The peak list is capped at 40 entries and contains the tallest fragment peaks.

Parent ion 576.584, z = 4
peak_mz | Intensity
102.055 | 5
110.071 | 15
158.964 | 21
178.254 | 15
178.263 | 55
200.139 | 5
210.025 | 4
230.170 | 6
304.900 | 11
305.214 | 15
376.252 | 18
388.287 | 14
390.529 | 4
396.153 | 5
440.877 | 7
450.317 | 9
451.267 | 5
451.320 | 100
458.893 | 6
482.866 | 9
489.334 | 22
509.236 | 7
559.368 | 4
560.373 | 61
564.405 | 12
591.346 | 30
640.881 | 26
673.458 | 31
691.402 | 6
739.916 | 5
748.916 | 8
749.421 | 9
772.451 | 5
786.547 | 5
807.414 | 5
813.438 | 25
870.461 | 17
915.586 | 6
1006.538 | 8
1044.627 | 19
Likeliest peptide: [TMTpro]-ALAILEEHVTDENLK[TMTpro]
Certainty: high
PTMs: a TMTpro tag on the N-terminus and a TMTpro tag on K15
Molecular formula: C90[13C]14H173N21[15N]4O32
Theoretical neutral mass: 2302.3030 Da
Share of listed intensity explained: 72%
Backbone bonds with an ion: 14 of 14
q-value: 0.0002
Source protein: Oxidoreductase-like domain-containing protein 1 (Oxld1, Q9CR10)
Protein's organism: Mus musculus
Observed mass: 2302.307 Da
Residues the ladder does not order: none
What each peak is: immonium E 102.055, immonium H 110.071, intact tag 305.214, b1 376.252, internal EEH 396.153, y1 451.320, b2 489.334, internal LEEH 509.236, b3 560.373, y2 564.405, b8²⁺ 591.346, b9²⁺ 640.881, b4 673.458, b10²⁺ 691.402, b11-H2O²⁺ 739.916, b11²⁺ 748.916, b11²⁺ isotope 749.421, b5 786.547, y11-NH3²⁺ 807.414, b12²⁺ 813.438, b13²⁺ 870.461, b6 915.586, y6-NH3 1006.538, b7 1044.627

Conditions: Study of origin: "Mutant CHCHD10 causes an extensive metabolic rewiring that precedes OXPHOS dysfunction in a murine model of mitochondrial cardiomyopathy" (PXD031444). Derived from Mus musculus. The sample: material: heart. enzyme=trypsin. Mass spectrometer Orbitrap Fusion Lumos, fragmentation HCD.